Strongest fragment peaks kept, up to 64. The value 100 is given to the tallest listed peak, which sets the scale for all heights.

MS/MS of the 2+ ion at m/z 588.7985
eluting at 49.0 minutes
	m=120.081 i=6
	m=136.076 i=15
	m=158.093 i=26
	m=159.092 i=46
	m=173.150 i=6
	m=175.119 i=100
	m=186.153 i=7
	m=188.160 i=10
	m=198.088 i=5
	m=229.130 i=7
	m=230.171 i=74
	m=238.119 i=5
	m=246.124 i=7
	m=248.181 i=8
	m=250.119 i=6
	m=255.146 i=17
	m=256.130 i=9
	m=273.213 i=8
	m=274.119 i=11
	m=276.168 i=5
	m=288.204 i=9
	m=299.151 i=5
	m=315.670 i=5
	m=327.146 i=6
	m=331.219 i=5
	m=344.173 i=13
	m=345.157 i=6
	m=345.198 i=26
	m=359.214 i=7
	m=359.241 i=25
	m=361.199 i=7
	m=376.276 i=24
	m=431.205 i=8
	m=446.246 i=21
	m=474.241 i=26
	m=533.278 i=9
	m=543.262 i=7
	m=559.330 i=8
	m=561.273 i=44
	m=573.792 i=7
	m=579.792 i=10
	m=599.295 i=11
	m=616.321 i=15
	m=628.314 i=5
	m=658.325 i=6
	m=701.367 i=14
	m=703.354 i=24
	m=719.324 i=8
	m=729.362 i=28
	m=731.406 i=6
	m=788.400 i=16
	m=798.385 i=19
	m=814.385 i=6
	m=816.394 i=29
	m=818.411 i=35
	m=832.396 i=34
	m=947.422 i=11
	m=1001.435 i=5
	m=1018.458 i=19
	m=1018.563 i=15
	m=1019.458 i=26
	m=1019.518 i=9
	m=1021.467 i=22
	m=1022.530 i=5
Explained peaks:
175.119	y1 +R
361.199	y2 +W
616.321	y5 +PAS
703.354	y6 +S
832.396	y7 +E
345.198	b1 +[TMT6plex]-D
474.241	b2 +E
561.273	b3 +S
658.325	b4 +P
729.362	b5 +A
816.394	b6 +S
158.093	y1-NH3
344.173	y2-NH3
431.205	y3-NH3
599.295	y5-NH3
814.385	y7-H2O
543.262	b3-H2O
798.385	b6-H2O
446.246	a2
533.278	a3
701.367	a5
788.400	a6
579.792	prec-H2O(2+)
238.119	SPA-H2O internal
246.124	SW-CO internal
256.130	SPA internal
274.119	SW internal
327.146	ASW-H2O internal
345.157	ASW internal
159.092	W immonium
230.171	tag ion
First choice: [TMT6plex]-DESPASWR, 0.99
Mods: a TMT 6/10/11-plex tag on the N-terminus
Molecular formula: C48[13C]4H78N13[15N]O17
From protein: Protein phosphatase 1 regulatory subunit 12A (Ppp1r12a, Q9DBR7)
Neutral mass: 1175.582 Da
Order not fixed by the main ion series: none

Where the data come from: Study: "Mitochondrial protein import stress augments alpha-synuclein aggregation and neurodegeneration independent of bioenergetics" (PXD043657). The sample under study is from Mus musculus. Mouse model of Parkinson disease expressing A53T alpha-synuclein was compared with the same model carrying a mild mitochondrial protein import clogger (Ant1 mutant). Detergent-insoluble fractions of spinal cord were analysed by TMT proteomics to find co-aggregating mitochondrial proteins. Conditions of this sample: material: spinal cord, Triton X-100 insoluble fraction; extract: 0.5% Triton X-100 insoluble fraction. Enzymatic digestion was performed using trypsin. Acquisition instrument: Orbitrap Fusion Lumos.